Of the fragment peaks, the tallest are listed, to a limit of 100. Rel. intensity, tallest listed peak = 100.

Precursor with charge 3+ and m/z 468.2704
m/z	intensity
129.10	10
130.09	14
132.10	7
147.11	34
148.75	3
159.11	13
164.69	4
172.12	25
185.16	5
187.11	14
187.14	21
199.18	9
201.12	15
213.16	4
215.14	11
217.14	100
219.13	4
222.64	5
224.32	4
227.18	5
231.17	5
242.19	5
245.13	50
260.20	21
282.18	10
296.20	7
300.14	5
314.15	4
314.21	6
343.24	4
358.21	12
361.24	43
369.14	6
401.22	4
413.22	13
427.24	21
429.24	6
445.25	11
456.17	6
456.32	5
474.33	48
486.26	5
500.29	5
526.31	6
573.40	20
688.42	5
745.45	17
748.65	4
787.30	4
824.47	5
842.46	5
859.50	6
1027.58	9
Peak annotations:
147.11	y1
260.20	y2
361.24	y3
474.33	y4
573.40	y5
688.42	y6
745.45	y7
859.50	y8
245.13	b2
358.21	b3
445.25	b4
129.10	y1-18
130.09	y1-17
242.19	y2-18
343.24	y3-18
456.32	y4-18
842.46	y8-17
1027.58	y10-18
427.24	b4-18
526.31	b5-18
217.14	a2
159.11	int. SV-28
185.16	int. VI-28
187.11	int. SV
187.14	int. IT-28
199.18	int. II-28
201.12	int. IS
213.16	int. VI
215.14	int. IT
227.18	int. II
296.20	int. IIS-18
314.21	int. IIS
Putative peptide: MIISVNGDVITIK
Assignment confidence: near certain, 99%
Monoisotopic mass: 1401.7901 Da; Share of listed intensity explained: 81%; Cleavages seen: 11 of 12; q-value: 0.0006; Source protein: Fatty acid-binding protein, adipocyte (FABP4, P15090); Measured neutral mass: 1401.789 Da; Specificity: one end was not made by the enzyme; Residues whose order the peaks leave open: M1-I2

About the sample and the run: The sample analysed here came from Homo sapiens. Recorded for this sample: material: subcutaneous abdominal adipose tissue; clinical group: morbid obesity; time: baseline (at surgery). The enzyme used for digestion was trypsin. Recorded with HCD fragmentation (instrument: Q Exactive HF).